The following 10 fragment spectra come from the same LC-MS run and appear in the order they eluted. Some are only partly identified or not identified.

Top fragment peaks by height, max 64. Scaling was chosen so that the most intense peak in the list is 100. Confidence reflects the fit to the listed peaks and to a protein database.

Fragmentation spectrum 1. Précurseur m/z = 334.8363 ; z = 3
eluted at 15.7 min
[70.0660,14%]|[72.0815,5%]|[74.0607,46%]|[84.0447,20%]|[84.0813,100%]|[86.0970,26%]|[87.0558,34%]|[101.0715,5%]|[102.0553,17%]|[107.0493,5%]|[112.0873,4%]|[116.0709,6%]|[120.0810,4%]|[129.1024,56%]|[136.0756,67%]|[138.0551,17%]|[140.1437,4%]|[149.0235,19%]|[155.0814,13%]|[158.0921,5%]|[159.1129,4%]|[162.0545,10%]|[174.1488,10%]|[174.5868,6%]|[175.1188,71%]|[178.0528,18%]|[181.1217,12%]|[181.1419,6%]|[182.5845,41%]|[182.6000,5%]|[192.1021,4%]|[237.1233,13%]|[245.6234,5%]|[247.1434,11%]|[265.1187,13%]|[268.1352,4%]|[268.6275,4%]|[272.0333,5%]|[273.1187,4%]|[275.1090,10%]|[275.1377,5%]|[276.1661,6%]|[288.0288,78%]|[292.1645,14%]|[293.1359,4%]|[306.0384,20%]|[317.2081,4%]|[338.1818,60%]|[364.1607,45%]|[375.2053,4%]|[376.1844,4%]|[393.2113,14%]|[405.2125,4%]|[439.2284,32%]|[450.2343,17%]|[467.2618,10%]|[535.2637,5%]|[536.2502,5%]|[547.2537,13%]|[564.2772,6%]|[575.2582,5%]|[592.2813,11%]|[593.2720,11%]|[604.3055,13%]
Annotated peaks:
84.0813 → immonium K-NH3
175.1188 → y1
136.0756 → immonium Y
338.1818 → y2
74.0607 → immonium T
87.0558 → immonium N
439.2284 → y3
450.2343 → b4
292.1645 → b2
393.2113 → b3
547.2537 → b5-NH3
592.2813 → y5-H2O
593.2720 → y5-NH3
564.2772 → b5
536.2502 → y4-NH3
275.1377 → b2-NH3
535.2637 → y4-H2O
158.0921 → y1-NH3
273.1187 → int(TGN)
375.2053 → b3-H2O
268.1352 → y4-H2O++
268.6275 → y4-NH3++
376.1844 → b3-NH3
112.0873 → immonium R-NH3
Top hit: KYTGNTYR [secure]
Monoisotopic mass: 1001.4930 Da | Species: Homo sapiens | Peptide ends: one end was not made by the enzyme

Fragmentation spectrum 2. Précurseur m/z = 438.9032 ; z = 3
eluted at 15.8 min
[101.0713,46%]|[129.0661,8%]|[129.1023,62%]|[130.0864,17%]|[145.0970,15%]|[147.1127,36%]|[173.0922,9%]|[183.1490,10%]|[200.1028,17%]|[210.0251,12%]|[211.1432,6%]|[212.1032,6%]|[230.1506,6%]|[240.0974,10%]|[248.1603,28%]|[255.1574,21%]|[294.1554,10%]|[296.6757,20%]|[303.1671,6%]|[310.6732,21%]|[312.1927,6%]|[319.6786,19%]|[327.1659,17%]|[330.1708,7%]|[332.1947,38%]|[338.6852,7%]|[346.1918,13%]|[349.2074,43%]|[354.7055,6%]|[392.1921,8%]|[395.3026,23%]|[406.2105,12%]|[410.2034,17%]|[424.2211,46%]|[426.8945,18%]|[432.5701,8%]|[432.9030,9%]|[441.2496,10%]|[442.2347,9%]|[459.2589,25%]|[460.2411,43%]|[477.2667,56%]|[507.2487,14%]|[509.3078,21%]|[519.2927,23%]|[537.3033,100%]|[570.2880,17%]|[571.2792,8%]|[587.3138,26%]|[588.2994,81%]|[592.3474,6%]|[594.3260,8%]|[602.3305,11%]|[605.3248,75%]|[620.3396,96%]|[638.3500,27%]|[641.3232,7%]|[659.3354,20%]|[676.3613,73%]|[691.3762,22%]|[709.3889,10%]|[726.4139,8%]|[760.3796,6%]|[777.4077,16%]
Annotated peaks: -
Top hit: no peptide assigned

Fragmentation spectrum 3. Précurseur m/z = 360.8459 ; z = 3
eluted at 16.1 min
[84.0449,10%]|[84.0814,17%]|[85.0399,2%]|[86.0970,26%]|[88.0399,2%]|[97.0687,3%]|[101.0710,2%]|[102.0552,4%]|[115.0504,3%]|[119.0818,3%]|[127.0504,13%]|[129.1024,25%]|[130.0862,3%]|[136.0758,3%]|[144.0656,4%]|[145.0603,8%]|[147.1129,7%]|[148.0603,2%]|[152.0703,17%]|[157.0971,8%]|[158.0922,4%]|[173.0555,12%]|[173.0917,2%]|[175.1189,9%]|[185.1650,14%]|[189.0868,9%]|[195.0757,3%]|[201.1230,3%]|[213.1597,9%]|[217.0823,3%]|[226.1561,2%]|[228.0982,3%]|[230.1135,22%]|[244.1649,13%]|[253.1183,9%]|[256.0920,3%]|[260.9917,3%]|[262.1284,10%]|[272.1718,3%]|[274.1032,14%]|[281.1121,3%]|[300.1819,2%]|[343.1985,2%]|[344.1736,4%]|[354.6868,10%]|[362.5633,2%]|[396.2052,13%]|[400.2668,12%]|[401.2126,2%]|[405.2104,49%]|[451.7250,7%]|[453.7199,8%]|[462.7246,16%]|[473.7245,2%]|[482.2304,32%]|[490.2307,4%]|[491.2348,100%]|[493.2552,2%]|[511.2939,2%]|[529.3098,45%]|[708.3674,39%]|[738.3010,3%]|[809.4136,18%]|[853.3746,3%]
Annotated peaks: -
Top hit: no reliable match

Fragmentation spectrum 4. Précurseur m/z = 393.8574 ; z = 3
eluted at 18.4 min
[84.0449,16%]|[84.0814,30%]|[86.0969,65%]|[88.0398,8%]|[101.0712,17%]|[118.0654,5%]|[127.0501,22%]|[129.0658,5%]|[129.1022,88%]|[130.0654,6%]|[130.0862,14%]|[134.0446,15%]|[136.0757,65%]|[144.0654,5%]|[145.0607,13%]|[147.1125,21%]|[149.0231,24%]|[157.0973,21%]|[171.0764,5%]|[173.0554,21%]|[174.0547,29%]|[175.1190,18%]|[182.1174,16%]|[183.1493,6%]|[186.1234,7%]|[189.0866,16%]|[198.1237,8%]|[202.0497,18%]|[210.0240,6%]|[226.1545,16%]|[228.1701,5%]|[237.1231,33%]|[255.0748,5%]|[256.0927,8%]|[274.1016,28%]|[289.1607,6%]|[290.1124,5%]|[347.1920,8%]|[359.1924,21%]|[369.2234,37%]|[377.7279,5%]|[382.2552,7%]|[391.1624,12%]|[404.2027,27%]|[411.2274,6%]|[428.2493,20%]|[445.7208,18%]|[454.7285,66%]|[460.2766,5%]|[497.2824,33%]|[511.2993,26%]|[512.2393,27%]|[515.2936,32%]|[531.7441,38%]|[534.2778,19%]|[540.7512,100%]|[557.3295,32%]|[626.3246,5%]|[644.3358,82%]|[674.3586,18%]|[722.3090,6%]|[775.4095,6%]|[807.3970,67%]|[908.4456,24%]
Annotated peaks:
540.7512 → y9++
129.1022 → a2
644.3358 → y5
807.3970 → y6
454.7285 → y7++
136.0757 → immonium Y
531.7441 → y9-H2O++
497.2824 → y4-H2O
515.2936 → y4
84.0814 → immonium K-NH3
274.1016 → int(GDT)
512.2393 → y8++
404.2027 → y6++
511.2993 → int(ERPK)
908.4456 → y7
173.0554 → int(GD)
157.0973 → b2
359.1924 → y3
445.7208 → y7-H2O++
84.0449 → immonium E-H2O
226.1545 → int(PK)
134.0446 → y1
145.0607 → int(GD-CO)
88.0398 → immonium D
256.0927 → int(GDT-H2O)
382.2552 → int(RPK)
626.3246 → y5-H2O
Top hit: VGDTYERPKD [secure]
Monoisotopic mass: 1178.5568 Da | Species: Homo sapiens | Peptide ends: one end was not made by the enzyme

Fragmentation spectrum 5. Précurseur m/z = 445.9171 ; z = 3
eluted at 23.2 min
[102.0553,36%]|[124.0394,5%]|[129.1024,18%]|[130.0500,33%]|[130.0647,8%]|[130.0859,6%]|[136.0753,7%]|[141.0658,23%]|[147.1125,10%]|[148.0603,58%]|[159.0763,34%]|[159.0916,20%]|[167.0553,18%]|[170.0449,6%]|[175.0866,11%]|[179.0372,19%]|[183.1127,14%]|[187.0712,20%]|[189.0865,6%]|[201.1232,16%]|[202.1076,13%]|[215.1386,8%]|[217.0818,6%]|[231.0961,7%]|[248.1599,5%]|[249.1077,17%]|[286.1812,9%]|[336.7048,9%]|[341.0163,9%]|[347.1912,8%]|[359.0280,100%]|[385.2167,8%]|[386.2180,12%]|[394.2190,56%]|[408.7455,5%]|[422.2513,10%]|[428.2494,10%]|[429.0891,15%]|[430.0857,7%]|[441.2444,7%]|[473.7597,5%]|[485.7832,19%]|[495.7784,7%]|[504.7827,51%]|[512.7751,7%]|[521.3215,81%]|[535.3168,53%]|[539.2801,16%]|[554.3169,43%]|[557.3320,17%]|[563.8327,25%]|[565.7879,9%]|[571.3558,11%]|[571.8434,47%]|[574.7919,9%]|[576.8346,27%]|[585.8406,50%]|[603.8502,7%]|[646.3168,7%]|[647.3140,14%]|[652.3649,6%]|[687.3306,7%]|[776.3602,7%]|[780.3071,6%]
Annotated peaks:
148.0603 → y1
535.3168 → b10-H2O++
504.7827 → y9++
585.8406 → b11-H2O++
554.3169 → y10++
102.0553 → a1
130.0500 → y1-H2O
485.7832 → b9-H2O++
249.1077 → y2
201.1232 → a2
231.0961 → y2-H2O
603.8502 → y11++
495.7784 → y9-H2O++
408.7455 → b7-H2O++
Top hit: EVVPRPRPGVTE [probable]
Monoisotopic mass: 1334.7306 Da | Species: Homo sapiens | Peptide ends: one end was not made by the enzyme

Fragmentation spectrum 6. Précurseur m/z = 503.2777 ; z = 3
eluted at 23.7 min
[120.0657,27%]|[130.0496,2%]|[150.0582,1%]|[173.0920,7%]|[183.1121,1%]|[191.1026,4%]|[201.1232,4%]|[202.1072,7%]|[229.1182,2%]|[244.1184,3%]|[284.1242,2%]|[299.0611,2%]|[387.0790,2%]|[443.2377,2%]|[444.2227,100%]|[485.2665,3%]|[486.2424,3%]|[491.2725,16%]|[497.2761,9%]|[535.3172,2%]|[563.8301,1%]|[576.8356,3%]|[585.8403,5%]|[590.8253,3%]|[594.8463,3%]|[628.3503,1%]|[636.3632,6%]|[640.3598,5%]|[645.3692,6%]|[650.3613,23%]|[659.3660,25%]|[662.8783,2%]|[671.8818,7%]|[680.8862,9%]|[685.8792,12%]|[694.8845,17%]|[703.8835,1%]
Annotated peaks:
120.0657 → y1
659.3660 → b12++
650.3613 → b12-H2O++
694.8845 → b13++
685.8792 → b13-H2O++
497.2761 → precursor-H2O+++
680.8862 → y13-H2O++
173.0920 → y2-H2O
640.3598 → y12++
585.8403 → b11-H2O++
201.1232 → a2
191.1026 → y2
594.8463 → b11++
590.8253 → y11++
229.1182 → b2
535.3172 → b10-H2O++
Top hit: EVVPRPRPGVTEAT [probable]
Monoisotopic mass: 1506.8154 Da | Species: Homo sapiens | Peptide ends: one end was not made by the enzyme

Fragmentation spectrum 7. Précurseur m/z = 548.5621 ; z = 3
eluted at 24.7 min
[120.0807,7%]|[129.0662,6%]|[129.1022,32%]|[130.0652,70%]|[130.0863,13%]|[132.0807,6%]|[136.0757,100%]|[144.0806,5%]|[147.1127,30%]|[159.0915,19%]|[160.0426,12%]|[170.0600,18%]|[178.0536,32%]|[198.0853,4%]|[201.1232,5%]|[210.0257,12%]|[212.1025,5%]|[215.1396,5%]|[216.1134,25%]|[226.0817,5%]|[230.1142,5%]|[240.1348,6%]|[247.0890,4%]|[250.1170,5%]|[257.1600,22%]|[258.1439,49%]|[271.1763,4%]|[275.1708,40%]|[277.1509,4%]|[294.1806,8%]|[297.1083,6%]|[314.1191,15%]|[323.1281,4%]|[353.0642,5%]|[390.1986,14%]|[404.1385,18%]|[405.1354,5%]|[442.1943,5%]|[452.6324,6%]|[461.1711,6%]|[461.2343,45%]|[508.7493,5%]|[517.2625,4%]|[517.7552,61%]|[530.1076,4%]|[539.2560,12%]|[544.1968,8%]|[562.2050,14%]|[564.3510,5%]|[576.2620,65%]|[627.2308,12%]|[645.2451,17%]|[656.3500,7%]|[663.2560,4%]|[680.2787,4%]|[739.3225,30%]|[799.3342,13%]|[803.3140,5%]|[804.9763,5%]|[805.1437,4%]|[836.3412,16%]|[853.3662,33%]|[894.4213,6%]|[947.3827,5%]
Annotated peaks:
136.0757 → immonium Y
576.2620 → y5
258.1439 → y2-NH3
461.2343 → y4
275.1708 → y2
853.3662 → y7
129.1022 → y1-H2O
147.1127 → y1
739.3225 → y6
216.1134 → a1
257.1600 → y2-H2O
159.0915 → immonium W
404.1385 → b2
645.2451 → b5-H2O
836.3412 → y7-NH3
390.1986 → y3
562.2050 → b4
130.0863 → y1-NH3
544.1968 → b4-H2O
230.1142 → int(TQ)
212.1025 → int(TQ-H2O)
663.2560 → b5
Top hit: [Carbamidomethyl]-WC[Carbamidomethyl]GTTQNYDADQK [favoured]

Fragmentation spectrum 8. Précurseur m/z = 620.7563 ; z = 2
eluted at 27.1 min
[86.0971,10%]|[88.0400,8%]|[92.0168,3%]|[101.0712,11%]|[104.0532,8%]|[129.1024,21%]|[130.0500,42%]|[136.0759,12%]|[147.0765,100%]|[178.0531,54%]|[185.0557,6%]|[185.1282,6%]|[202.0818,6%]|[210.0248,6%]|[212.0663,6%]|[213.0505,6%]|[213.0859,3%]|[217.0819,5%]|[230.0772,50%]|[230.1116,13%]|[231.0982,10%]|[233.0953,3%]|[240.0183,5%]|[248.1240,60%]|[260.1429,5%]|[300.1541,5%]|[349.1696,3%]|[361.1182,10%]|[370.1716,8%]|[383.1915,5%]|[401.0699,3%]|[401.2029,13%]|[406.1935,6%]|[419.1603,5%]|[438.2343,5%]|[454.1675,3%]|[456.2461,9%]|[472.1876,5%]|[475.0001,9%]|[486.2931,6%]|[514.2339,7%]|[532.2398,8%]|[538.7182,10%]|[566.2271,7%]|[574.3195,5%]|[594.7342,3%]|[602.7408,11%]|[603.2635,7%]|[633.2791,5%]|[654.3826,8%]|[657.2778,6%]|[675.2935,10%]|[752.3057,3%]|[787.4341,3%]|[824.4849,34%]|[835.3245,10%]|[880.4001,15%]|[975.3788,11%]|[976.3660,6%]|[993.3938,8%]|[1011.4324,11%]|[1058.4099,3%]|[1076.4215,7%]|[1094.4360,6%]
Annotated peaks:
147.0765 → y1
248.1240 → y2
230.0772 → b2
130.0500 → y1-NH3
880.4001 → y7
230.1116 → y2-H2O
101.0712 → immonium Q
1011.4324 → y8
975.3788 → b8-H2O
538.7182 → b9-H2O++
835.3245 → b6
675.2935 → b5
361.1182 → b3
231.0982 → y2-NH3
104.0532 → immonium M
88.0400 → a1
993.3938 → b8
566.2271 → y5
1076.4215 → b9-H2O
213.0505 → b2-NH3
976.3660 → b8-NH3
1094.4360 → b9
202.0818 → a2
657.2778 → b5-H2O
212.0663 → b2-H2O
406.1935 → y4
260.1429 → int(MK)
472.1876 → b4-NH3
752.3057 → y6
349.1696 → y3
Top hit: DNMKWC[Carbamidomethyl]GTTQ [secure]
Monoisotopic mass: 1239.5012 Da | Species: Homo sapiens | Peptide ends: one end was not made by the enzyme

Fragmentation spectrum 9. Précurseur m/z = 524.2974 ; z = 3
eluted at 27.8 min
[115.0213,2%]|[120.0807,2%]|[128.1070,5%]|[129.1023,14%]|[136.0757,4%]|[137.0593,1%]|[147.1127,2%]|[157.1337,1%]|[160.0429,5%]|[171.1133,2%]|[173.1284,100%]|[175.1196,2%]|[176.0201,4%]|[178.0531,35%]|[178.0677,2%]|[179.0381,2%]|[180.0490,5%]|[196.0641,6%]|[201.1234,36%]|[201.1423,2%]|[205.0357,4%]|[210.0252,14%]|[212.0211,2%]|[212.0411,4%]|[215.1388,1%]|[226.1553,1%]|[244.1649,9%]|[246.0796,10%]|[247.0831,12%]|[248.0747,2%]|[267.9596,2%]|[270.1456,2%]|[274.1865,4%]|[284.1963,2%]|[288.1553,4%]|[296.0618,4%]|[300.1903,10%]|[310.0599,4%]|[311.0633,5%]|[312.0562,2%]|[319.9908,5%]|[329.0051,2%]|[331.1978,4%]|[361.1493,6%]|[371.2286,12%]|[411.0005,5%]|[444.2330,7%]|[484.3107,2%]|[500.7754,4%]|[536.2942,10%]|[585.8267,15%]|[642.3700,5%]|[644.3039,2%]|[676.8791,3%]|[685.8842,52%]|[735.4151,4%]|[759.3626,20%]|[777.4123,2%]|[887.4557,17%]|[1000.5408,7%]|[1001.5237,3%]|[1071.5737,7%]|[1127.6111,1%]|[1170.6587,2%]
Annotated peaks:
173.1284 → a2
685.8842 → y13++
201.1234 → b2
759.3626 → y7
887.4557 → y8
585.8267 → y11++
129.1023 → y1-H2O
371.2286 → int(SLVA)
300.1903 → int(VSL)
536.2942 → y10++
244.1649 → y2
1000.5408 → y9
444.2330 → y8++
1071.5737 → y10
642.3700 → y12++
331.1978 → y3
500.7754 → y9++
288.1553 → b3
735.4151 → y14++
676.8791 → y13-H2O++
270.1456 → b3-H2O
147.1127 → y1
171.1133 → int(VA)
284.1963 → int(LVA)
226.1553 → y2-H2O
Top hit: TVSLVAIKGNQESPK [secure]
Monoisotopic mass: 1569.8726 Da | Species: Homo sapiens | Peptide ends: one end was not made by the enzyme

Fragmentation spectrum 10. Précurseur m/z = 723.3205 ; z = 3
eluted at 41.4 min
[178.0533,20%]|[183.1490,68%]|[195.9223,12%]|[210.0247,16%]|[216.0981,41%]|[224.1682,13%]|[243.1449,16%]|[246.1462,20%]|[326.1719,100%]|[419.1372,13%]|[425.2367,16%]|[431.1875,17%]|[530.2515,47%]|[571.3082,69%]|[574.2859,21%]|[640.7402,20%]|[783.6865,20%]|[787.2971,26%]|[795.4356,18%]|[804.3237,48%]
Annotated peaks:
326.1719 → int(PLD)
571.3082 → y5
804.3237 → b7
530.2515 → b5
216.0981 → b2
787.2971 → b7-NH3
246.1462 → y2
431.1875 → b4
425.2367 → int(PLDV)
Top hit: TNTNVNC[Carbamidomethyl]PIEC[Carbamidomethyl]FM[Oxidation]PLDVQ [favoured]; or TNTNVNC[Carbamidomethyl]P[Oxidation]IEC[Carbamidomethyl]FMPLDVQ [outside chance]
Positional isomers that this scan does not fully resolve.
Species: Homo sapiens

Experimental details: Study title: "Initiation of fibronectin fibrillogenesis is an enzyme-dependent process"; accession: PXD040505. Sample organism: Homo sapiens. The digest was prepared with trypsin. Fragmentation type: HCD.